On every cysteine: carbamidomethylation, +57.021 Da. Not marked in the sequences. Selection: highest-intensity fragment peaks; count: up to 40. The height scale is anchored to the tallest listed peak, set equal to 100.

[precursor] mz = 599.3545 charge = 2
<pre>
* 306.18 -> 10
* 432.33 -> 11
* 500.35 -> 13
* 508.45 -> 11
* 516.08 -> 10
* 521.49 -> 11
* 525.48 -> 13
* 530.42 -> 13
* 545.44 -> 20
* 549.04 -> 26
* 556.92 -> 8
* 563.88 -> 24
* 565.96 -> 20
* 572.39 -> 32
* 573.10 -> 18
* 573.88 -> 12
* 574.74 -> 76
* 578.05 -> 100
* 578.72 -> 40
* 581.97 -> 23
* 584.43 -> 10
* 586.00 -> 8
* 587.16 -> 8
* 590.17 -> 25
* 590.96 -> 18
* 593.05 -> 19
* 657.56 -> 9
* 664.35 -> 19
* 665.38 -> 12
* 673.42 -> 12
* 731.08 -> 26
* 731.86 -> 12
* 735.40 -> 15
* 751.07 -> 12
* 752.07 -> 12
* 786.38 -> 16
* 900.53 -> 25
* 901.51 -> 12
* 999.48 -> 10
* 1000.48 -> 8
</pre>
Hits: {"TPVNLQLWVK": "99%"}
Chemical formula: C57H92N14O14
Calculated mass: 1196.6917 Da
Precursor mass error: +2.3 ppm
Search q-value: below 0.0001
Residues the ladder does not order: W8-K10
Fragment ions:
  432.33 y3
  500.35 y8(2+)
  525.48 b5
  545.44 y4
  549.04 y9(2+)
  673.42 y5
  786.38 y6
  900.53 y7
  901.51 y7 isotope
  999.48 y8
  1000.48 y8 isotope

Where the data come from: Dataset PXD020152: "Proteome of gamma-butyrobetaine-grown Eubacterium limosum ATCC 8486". The sample derives from Eubacterium limosum. Cells lysed (RIPA, urea/thiourea), TCA precipitated, reduced, alkylated, trypsin digested; online 2D LC (high-pH C18 in 8 fractions, then low-pH C18) on Orbitrap Fusion, data-dependent MS/MS. Sample details: strain: ATCC 8486; genome: CP019962.1; material: cells; treatment: gamma-butyrobetaine as growth substrate; dose: 50 mM; medium: defined anaerobic low salt medium. Digestion of the proteins employed trypsin. For these measurements the instrument was Orbitrap Fusion. Low-resolution MS/MS; allow 0.5 m/z on fragment masses.